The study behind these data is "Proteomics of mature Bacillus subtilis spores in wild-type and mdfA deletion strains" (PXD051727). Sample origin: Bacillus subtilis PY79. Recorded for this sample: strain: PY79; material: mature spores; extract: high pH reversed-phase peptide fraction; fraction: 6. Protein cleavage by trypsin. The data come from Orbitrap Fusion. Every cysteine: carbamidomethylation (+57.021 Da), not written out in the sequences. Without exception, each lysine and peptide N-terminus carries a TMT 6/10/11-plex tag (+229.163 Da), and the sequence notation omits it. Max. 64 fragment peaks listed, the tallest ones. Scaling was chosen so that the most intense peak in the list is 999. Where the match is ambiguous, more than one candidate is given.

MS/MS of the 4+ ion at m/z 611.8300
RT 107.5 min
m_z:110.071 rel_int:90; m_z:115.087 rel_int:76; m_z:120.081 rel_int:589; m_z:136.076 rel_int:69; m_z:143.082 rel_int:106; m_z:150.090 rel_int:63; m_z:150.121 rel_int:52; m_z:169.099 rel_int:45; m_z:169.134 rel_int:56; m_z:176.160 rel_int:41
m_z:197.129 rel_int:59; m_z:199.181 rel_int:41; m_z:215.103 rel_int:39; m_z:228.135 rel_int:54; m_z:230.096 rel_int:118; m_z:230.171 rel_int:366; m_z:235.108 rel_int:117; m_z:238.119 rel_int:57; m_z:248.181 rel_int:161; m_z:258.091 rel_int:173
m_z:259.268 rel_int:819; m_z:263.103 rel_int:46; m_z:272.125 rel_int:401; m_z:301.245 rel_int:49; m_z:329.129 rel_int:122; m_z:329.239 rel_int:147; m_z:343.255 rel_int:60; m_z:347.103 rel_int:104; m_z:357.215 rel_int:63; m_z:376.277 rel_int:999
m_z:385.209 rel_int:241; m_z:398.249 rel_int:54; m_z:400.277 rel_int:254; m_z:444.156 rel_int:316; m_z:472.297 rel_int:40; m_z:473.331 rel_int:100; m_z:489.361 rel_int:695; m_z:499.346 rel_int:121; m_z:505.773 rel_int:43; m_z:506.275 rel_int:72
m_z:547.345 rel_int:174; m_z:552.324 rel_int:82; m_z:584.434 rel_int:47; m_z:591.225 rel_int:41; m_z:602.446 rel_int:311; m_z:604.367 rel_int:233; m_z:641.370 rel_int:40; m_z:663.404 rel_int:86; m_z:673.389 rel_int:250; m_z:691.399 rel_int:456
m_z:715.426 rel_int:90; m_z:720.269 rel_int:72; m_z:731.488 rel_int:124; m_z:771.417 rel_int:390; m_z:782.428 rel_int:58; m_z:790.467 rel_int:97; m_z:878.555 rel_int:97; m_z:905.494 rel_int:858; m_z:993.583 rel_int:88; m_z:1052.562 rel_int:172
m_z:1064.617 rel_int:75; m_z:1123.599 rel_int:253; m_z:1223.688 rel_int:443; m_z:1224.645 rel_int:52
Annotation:
376.277	y1 +K
489.361	y2 +L
602.446	y3 +L
731.488	y4 +E
878.555	y5 +F
993.583	y6 +D
1064.617	y7 +A
1224.645	y8 +C
329.239	b1 +V
400.277	b2 +A
547.345	b3 +F
604.367	b4 +G
691.399	b5 +S
790.467	b6 +V
905.494	b7 +D
1052.562	b8 +F
1123.599	b9 +A
584.434	y3-H2O
673.389	b5-H2O
301.245	a1
663.404	a5
169.099	internal AP
215.103	internal VD
230.096	internal PC-CO
235.108	internal DF-CO
258.091	internal PC
263.103	internal DF
329.129	internal APC
347.103	internal CAD
444.156	internal PCAD
591.225	internal PCADF
720.269	internal PCADFE
120.081	imm F
230.171	whole tag
Best hit: VAFGSVDFAPCADFELLK
Confidence: 99%
Runners-up: none close
Modified residues: only the fixed ones
Intensity explained: 65%
Organism: Bacillus subtilis
Precursor neutral mass: 2443.291 Da
Stretches of unproven order: none